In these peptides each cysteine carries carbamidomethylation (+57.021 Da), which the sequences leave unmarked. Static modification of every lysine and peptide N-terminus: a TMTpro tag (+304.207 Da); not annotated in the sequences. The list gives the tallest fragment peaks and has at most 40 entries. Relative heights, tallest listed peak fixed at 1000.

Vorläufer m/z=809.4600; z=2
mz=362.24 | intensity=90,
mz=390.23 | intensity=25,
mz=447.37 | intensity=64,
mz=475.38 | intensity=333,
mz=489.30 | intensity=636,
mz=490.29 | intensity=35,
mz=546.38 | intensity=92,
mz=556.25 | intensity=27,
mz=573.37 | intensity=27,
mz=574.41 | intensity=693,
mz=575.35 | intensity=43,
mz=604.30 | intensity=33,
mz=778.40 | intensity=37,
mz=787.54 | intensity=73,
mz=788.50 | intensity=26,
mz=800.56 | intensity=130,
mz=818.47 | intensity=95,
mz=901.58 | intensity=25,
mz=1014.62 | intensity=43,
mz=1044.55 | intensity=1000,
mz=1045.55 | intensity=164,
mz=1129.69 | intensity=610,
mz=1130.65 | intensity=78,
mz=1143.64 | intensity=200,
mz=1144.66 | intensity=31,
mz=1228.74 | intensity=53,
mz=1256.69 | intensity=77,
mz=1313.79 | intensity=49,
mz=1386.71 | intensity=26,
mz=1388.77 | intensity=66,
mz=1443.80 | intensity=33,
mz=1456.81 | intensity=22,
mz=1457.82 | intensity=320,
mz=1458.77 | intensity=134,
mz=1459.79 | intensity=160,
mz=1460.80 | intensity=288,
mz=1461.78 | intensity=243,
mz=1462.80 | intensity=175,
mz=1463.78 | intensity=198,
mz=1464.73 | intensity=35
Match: GLVPETIDVGGTR
Posterior probability: 0.99
Chemical formula: C64[13C]7H121N17[15N]2O23 | Theoretical neutral mass: 1616.9058 Da | Mass error: -0.2 ppm | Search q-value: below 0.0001 | Source protein: cAMP-binding proteins-catabolite gene activator and regulatory subunit of cAMP-dependent protein kinase (KY5_5379, A0A291QFU9) | Location: 360-372 | Taxon: Streptomyces formicae | Precursor neutral mass: 1616.905 Da | Order not shown by the fragments: P4-E5, G10-T12
What each peak is: 362.24 b1; 390.23 y4; 447.37 a2; 475.38 b2; 489.30 y5; 490.29 y5 M+1; 546.38 a3; 574.41 b3; 575.35 b3 M+1; 604.30 y6; 818.47 y8; 901.58 b6; 1014.62 b7; 1044.55 y10; 1045.55 y10 M+1; 1129.69 b8; 1130.65 b8 M+1; 1143.64 y11; 1144.66 y11 M+1; 1228.74 b9; 1256.69 y12; 1443.80 b12

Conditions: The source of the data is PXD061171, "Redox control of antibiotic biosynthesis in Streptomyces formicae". The sample was sourced from Streptomyces formicae. Protease for the digest: trypsin. Tandem mass spectra were obtained on Orbitrap Eclipse by means of CID fragmentation. MS2 resolution: low (0.5 m/z tolerance).